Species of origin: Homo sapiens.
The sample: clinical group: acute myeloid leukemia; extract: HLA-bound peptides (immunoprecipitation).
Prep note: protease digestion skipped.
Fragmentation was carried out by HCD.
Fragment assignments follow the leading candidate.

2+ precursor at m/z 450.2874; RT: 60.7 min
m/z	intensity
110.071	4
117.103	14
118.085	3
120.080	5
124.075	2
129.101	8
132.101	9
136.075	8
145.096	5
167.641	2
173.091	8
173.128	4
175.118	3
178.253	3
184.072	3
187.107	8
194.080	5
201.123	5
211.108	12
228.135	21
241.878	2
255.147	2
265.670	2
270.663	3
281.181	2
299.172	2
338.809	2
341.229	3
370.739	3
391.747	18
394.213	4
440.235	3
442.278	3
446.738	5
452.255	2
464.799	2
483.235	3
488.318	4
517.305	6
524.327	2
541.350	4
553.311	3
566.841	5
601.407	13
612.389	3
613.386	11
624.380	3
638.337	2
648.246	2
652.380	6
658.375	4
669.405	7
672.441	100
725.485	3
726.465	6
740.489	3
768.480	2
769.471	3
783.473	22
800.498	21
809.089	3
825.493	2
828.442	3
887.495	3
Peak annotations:
132.10	y1
488.32	y4
601.41	y5
672.44	y6
800.50	y7
228.14	b2
299.17	b3
669.41	b6
768.48	b7
783.47	y7-NH3
391.75	y7-H2O^2+
211.11	b2-NH3
652.38	b6-NH3
173.13	TV-CO internal
201.12	TV internal
341.23	ALR internal
442.28	ALRT internal
Best match: VQALRTVL
Confidence: 99%
Modified residues: none
Chemical formula: C40H74N12O11
Monoisotopic mass: 898.5600 Da
Precursor mass error: +0.3 ppm
Share of listed intensity explained: 57%
Bond coverage: 6 of 7
Protein match: Protein arginine N-methyltransferase 7 (PRMT7, Q9NVM4)
Neutral mass: 898.560 Da
Residues the ladder does not order: R5-T6